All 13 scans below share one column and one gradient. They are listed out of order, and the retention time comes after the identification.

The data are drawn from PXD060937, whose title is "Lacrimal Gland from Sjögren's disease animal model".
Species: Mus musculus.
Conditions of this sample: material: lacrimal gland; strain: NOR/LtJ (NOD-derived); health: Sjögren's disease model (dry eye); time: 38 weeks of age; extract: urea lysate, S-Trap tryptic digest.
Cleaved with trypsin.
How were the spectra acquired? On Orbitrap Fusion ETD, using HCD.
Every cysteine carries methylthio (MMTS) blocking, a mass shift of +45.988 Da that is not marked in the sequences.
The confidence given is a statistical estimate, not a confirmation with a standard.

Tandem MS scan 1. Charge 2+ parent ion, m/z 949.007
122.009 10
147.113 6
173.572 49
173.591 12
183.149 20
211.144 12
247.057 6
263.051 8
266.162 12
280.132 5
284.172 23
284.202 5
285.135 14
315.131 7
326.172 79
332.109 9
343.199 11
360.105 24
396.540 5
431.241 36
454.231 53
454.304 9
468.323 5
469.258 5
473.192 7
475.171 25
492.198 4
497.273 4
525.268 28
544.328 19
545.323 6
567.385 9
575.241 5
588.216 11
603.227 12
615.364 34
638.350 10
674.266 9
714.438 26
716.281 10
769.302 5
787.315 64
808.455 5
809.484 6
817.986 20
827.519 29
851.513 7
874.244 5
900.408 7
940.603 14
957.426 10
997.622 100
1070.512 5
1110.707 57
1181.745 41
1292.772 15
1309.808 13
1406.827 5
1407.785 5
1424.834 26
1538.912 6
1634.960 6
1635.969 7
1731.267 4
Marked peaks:
  147.11 y1
  183.15 internal-PL-CO
  211.14 internal-PL
  247.06 internal-CP
  263.05 b2
  266.16 y2-H2O
  284.17 y2
  285.14 internal-FH
  315.13 internal-DQA
  326.17 internal-PLD
  332.11 a3
  360.11 b3
  431.24 y3
  454.23 internal-PLDQ
  469.26 internal-AIFH
  473.19 b4
  475.17 internal-CPLD
  525.27 internal-PLDQA
  544.33 y4
  588.22 b5
  615.36 y5
  638.35 internal-PLDQAI
  714.44 y6
  716.28 b6
  769.30 b7-H2O
  787.32 b7
  809.48 y15-NH3++
  817.99 y15++
  827.52 y7
  900.41 b8
  940.60 y8
  957.43 b9
  997.62 y9
  1070.51 b10
  1110.71 y10
  1181.75 y11
  1292.77 y12-NH3
  1309.81 y12
  1406.83 y13-H2O
  1407.79 y13-NH3
  1424.83 y13
  1634.96 y15
  1635.97 y15 13C
Interpretation: [+42.0106]-ACPLDQAIGLLVAIFHK, probability 99%
Eluted at 131.2 min

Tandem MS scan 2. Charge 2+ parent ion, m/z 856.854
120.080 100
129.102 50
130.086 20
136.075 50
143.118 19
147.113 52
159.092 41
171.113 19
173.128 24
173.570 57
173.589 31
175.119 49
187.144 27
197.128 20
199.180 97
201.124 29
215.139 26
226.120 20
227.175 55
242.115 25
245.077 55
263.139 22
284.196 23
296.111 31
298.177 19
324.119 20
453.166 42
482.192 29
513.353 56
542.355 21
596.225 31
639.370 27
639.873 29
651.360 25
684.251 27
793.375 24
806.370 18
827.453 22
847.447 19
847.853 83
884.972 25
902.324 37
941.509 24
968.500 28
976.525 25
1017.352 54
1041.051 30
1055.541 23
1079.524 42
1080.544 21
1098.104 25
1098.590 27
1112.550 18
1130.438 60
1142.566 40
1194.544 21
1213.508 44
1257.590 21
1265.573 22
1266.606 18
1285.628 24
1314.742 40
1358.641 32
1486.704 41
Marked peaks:
  129.10 y1-H2O
  130.09 y1-NH3
  147.11 y1
  159.09 immonium W
  226.12 b2
  296.11 y2
  324.12 b3-NH3
  453.17 b4-NH3
  482.19 y3
  684.25 y5
  793.38 b7-H2O
  847.85 precursor-H2O++
  902.32 y7
  1017.35 y8
  1130.44 y9
  1213.51 b11-H2O
Interpretation: QPDELLDSMSDWCK, probability 99%
Eluted at 90.4 min

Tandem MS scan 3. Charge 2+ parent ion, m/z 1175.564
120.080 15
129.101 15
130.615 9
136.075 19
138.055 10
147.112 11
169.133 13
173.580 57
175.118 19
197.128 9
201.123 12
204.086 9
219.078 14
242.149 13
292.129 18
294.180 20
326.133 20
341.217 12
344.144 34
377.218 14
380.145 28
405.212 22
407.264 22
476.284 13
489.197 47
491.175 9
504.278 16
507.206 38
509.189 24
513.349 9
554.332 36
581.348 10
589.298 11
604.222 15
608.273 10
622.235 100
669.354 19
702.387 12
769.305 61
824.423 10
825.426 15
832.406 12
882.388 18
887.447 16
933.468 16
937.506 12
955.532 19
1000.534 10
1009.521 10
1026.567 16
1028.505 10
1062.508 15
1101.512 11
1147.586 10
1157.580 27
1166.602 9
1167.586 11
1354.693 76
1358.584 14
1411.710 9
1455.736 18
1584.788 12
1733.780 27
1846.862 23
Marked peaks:
  136.08 immonium Y
  175.12 y1
  242.15 internal-GAL
  292.13 b3
  341.22 internal-GALV
  377.22 a4
  405.21 b4
  476.28 a5
  504.28 b5
  589.30 y5
  702.39 y6
  887.45 y8
  1000.53 y9
  1354.69 y12
  1455.74 y13
  1584.79 y14
  1733.78 y15
  1846.86 y16
Interpretation: YGALVICETPEQIANLEEVGR, probability 90%
Eluted at 89.8 min

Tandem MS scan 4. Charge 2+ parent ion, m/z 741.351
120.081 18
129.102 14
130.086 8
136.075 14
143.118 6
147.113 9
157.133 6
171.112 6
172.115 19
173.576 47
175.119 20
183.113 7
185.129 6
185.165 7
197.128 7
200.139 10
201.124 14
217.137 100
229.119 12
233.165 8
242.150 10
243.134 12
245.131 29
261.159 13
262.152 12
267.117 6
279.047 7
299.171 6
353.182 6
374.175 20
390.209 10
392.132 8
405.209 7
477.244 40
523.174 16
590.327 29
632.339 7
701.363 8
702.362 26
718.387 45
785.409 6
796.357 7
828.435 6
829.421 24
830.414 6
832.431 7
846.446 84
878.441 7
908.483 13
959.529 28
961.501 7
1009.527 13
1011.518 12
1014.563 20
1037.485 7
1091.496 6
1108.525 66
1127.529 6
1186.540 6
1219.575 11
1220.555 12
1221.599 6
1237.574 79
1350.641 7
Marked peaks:
  175.12 y1
  183.11 internal-LS-H2O
  201.12 internal-LS
  217.14 a2
  242.15 internal-IQ
  243.13 internal-IE
  245.13 b2
  262.15 y2
  279.05 internal-EC
  374.18 b3
  390.21 y3
  392.13 internal-IEC
  477.24 y4
  523.17 b4
  590.33 y5
  701.36 y6-NH3
  718.39 y6
  828.44 y7-H2O
  829.42 y7-NH3
  846.45 y7
  959.53 y8
  1091.50 y9-NH3
  1108.53 y9
  1219.58 y10-H2O
  1220.56 b10
  1237.57 y10
  1350.64 y11
Interpretation: MIECIQQLSQSR, probability 99%
Eluted at 65.1 min

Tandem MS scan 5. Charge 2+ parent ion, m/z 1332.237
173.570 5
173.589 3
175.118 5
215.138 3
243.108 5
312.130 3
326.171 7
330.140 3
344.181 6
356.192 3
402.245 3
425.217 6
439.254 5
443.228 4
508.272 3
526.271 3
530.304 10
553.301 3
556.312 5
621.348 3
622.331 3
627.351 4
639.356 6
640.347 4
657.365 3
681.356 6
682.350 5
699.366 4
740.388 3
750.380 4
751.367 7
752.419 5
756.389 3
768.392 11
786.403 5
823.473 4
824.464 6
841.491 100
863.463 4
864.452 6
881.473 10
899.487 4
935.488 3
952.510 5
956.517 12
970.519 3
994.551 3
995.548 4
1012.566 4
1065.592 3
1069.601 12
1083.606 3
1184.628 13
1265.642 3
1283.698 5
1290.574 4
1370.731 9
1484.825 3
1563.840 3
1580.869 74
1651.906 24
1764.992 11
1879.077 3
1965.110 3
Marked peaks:
  175.12 y1
  215.14 a2
  243.11 internal-NQ
  312.13 internal-NQS-H2O
  326.17 b3-H2O
  330.14 internal-NQS
  344.18 b3
  356.19 internal-INQ
  402.25 y3
  439.25 b4-H2O
  443.23 internal-INQS
  530.30 y4
  553.30 b5-H2O
  681.36 b6-H2O
  682.35 b6-NH3
  699.37 b6
  768.39 b7-H2O
  786.40 b7
  823.47 y7-H2O
  824.46 y7-NH3
  841.49 y7
  881.47 b8-H2O
  899.49 b8
  956.52 y8
  994.55 b9-H2O
  995.55 b9-NH3
  1012.57 b9
  1065.59 b10-H2O
  1069.60 y9
  1083.61 b10
  1184.63 y10
  1283.70 y11
  1370.73 y12
  1563.84 y14-NH3
  1580.87 y14
  1651.91 y15
  1764.99 y16
  1965.11 y18
Interpretation: EITINQSLLAPLSVDIDPTIQQVR, probability 99%
Eluted at 92.5 min

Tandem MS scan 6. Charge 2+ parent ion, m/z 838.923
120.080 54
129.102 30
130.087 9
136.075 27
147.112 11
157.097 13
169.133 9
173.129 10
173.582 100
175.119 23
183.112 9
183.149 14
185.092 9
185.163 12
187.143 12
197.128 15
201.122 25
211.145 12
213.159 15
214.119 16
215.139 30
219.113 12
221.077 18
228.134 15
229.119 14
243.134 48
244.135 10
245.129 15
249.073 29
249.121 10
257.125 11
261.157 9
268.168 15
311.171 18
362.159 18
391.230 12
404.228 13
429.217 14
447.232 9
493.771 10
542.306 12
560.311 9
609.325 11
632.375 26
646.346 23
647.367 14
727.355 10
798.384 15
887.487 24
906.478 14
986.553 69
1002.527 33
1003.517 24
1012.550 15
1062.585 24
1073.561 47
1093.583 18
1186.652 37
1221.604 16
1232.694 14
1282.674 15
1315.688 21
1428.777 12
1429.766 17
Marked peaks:
  175.12 y1
  221.08 a2
  249.07 b2
  362.16 b3
  404.23 y3
  646.35 y5
  887.49 y7
  1002.53 y8
  1073.56 y9
  1186.65 y10
  1315.69 y11
  1428.78 y12
Interpretation: CVLELADQILETQR, probability 99%
Eluted at 86.5 min

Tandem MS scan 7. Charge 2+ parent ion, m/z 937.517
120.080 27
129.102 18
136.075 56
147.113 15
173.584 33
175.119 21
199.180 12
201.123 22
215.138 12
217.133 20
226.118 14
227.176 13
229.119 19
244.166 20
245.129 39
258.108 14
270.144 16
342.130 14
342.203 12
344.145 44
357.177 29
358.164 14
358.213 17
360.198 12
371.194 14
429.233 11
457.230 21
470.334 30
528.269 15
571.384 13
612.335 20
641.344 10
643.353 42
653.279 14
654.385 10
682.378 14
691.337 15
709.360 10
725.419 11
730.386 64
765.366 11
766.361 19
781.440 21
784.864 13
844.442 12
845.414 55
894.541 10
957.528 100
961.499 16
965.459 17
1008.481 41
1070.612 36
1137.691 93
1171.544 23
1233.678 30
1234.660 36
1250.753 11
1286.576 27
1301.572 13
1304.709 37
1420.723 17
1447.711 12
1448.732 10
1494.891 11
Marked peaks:
  129.10 y1-H2O
  136.08 immonium Y
  147.11 y1
  201.12 a2
  229.12 b2
  342.20 internal-DLL
  344.15 b3
  429.23 a4
  457.23 b4
  470.33 y4
  571.38 y5
  641.34 b6
  957.53 y9
  1070.61 y10
  1233.68 y11
  1304.71 y12
Interpretation: LDDLLAYLPSSDTPLLK, probability 90%
Probably co-isolated: VEQIAAIAQELNELDYYDSPSVNAR, charge 3, m/z 936.79; its peaks: y1 175.12, b3 357.18, y3 360.20, b6 612.34, y6 643.35, b7 725.42, y7 730.39, y8 845.41, y9 1008.48, y10 1171.54
Eluted at 90.7 min

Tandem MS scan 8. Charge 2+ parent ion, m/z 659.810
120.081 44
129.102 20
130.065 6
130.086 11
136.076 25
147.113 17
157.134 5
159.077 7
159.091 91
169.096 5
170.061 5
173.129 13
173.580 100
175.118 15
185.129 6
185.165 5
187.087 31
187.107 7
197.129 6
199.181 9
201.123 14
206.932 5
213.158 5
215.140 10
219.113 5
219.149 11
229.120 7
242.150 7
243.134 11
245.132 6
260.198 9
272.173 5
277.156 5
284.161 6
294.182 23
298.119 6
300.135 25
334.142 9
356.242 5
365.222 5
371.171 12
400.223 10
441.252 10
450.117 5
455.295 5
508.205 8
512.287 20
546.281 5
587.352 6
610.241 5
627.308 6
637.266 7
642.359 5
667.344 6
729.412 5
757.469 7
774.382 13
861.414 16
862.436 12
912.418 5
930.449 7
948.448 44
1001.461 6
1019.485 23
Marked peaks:
  120.08 immonium F
  129.10 y1-H2O
  130.09 y1-NH3
  147.11 y1
  159.08 internal-AS
  159.09 immonium W
  219.11 internal-AF
  277.16 y2-NH3
  294.18 y2
  300.14 b2
  334.14 internal-FDA
  371.17 b3
  441.25 y3
  512.29 y4
  774.38 y6
  861.41 y7
  948.45 y8
  1019.49 y9
Interpretation: [+42.0106]-AWASSFDAFFK, probability 99%
Eluted at 107.7 min

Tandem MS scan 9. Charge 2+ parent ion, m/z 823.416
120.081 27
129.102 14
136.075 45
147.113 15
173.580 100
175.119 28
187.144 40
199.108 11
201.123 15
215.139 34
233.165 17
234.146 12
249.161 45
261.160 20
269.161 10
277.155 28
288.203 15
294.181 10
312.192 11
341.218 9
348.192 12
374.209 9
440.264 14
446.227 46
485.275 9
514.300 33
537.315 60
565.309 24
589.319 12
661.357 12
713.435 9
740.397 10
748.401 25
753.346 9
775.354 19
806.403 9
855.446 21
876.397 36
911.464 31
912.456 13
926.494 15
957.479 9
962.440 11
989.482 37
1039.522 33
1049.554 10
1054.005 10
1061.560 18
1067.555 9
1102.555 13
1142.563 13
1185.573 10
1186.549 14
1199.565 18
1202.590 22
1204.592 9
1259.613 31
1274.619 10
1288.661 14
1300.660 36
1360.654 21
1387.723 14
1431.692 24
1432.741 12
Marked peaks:
  120.08 immonium F
  136.08 immonium Y
  175.12 y1
  187.14 a2
  215.14 b2
  288.20 y2
  514.30 y4
  748.40 y6
  911.46 y7
  1039.52 y8
  1202.59 y9
  1259.61 y10
  1360.65 y11
  1431.69 y12
Interpretation: TLATGYQYSFPELR, probability 99%
Eluted at 67.5 min

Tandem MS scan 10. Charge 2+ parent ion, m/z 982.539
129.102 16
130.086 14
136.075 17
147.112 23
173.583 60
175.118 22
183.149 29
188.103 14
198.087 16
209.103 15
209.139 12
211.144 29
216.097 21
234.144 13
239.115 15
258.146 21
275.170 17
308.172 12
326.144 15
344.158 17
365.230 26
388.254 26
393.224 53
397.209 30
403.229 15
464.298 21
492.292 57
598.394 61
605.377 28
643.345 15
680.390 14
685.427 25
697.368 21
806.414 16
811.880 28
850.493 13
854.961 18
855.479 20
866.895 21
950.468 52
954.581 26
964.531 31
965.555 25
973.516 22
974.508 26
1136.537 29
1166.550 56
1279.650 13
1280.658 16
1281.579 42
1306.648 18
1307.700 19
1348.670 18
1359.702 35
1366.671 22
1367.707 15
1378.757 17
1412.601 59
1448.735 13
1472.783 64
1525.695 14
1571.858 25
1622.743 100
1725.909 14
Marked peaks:
  129.10 y1-H2O
  130.09 y1-NH3
  147.11 y1
  258.15 y2-NH3
  275.17 y2
  308.17 internal-AHV
  365.23 a4
  388.25 y3
  393.22 b4
  464.30 a5
  492.29 b5
  598.39 y5
  605.38 b6
  685.43 y6
  854.96 y15++
  1166.55 b11
  1279.65 b12
  1280.66 b12 13C
  1348.67 b13-H2O
  1359.70 y12
  1366.67 b13
  1472.78 y13
  1571.86 y14
Interpretation: ALAHVLSEESELSPLLQK, probability 99%
Probably co-isolated: NTQPIMDTDGSYFVYSK, charge 2, m/z 983.45; its peaks: b2 216.10, y2 234.14, b3 344.16, y3 397.21, y5 643.35, y12 1412.60, y13 1525.70, y14 1622.74
Eluted at 63.5 min

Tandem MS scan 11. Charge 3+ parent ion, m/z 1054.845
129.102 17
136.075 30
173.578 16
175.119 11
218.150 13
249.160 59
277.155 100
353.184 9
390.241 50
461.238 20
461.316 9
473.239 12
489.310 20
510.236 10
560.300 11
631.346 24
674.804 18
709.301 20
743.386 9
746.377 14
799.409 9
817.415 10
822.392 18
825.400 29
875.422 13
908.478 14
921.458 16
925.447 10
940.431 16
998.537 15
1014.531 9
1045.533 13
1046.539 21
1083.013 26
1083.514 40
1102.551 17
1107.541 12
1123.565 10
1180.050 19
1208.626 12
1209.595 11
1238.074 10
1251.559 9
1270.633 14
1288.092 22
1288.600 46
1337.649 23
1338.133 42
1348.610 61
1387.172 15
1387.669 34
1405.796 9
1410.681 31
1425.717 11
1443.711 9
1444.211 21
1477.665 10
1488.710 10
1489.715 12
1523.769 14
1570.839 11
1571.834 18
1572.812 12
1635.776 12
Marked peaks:
  129.10 y1-H2O
  136.08 immonium Y
  218.15 y2
  249.16 a2
  277.16 b2
  390.24 b3
  461.24 y4
  461.32 a4
  489.31 b4
  560.30 y5
  631.35 y6
  674.80 y13++
  746.38 y7
  875.42 y8
  998.54 b9
  1045.53 y10
  1083.01 y20++
  1083.51 y20++ 13C
  1102.55 y11
  1180.05 y22++
  1251.56 y12
  1288.09 y24++
  1288.60 y24++ 13C
  1337.65 y25++
  1348.61 y13
  1387.17 y26++
  1387.67 y26++ 13C
  1443.71 y27++
  1444.21 y27++ 13C
  1477.67 y14
Interpretation: YLIVVTDGHPLEGYKEPCGGLEDAVNEAK, probability 99%
Eluted at 74.3 min

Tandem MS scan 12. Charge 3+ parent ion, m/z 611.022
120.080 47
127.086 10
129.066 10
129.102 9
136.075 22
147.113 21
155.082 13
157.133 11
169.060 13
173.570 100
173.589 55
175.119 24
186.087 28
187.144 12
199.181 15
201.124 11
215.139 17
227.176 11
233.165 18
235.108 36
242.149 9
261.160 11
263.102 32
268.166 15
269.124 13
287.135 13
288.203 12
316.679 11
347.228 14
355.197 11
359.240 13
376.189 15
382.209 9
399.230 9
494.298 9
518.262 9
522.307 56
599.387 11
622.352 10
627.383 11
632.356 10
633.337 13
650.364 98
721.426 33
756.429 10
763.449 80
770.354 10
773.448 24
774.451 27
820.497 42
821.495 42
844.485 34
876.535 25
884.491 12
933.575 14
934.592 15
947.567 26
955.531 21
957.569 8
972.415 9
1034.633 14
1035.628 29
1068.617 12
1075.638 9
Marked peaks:
  120.08 immonium F
  127.09 a2
  136.08 immonium Y
  155.08 b2
  175.12 y1
  268.17 b3
  288.20 y2
  359.24 y3
  518.26 internal-FLEQ
  522.31 y4
  627.38 b6
  633.34 y5-NH3
  650.36 y5
  756.43 b7
  763.45 y6
  773.45 y13-H2O++
  876.54 y7
  884.49 b8
  947.57 y8
  955.53 b9
  1068.62 b10
  1075.64 y9
Interpretation: GPLVFLEQALIQYALR, probability 99%
Probably co-isolated: GQTLVVQFTVK, charge 2, m/z 610.36; its peaks: y1 147.11, b2 186.09, b3 287.14, y3 347.23, y4 494.30, y5 622.35, y6 721.43, y7 820.50, y8 933.58, y9 1034.63
Eluted at 112.0 min

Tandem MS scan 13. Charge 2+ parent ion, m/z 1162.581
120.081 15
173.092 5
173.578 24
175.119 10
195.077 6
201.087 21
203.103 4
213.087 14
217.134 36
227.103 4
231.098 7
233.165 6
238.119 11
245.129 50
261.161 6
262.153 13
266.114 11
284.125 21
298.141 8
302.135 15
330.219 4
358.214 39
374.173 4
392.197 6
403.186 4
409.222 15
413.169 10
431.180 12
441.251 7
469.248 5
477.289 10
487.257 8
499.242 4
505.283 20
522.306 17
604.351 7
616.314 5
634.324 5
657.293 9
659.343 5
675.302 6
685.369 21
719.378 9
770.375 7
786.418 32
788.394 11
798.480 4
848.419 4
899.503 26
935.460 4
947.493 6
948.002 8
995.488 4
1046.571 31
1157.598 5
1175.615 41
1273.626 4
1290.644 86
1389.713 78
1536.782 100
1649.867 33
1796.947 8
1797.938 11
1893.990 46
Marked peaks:
  120.08 immonium F
  173.09 internal-TA
  175.12 y1
  201.09 internal-AE
  203.10 a2
  213.09 b2-H2O
  227.10 internal-EP
  231.10 b2
  233.17 internal-FL-CO
  245.13 y2-NH3
  261.16 internal-FL
  262.15 y2
  284.13 b3-H2O
  298.14 internal-AEP
  302.14 b3
  358.21 internal-PFL
  374.17 internal-EPF
  392.20 y3-NH3
  403.19 a4
  409.22 y3
  413.17 b4-H2O
  431.18 b4
  487.26 internal-EPFL
  505.28 y4-NH3
  522.31 y4
  604.35 internal-PFLFV
  657.29 b6-H2O
  675.30 b6
  685.37 y5
  719.38 internal-PFLFVD
  770.38 b7-H2O
  786.42 y6
  788.39 b7
  899.50 y7
  935.46 b8
  947.49 y15++
  948.00 y15++ 13C
  1046.57 y8
  1157.60 y9-H2O
  1175.62 y9
  1273.63 y10-NH3
  1290.64 y10
  1389.71 y11
  1536.78 y12
  1649.87 y13
  1796.95 y14
  1797.94 y14 13C
  1893.99 y15
Interpretation: ETAEPFLFVDEFLTYLFSR, probability 99%
Eluted at 131.5 min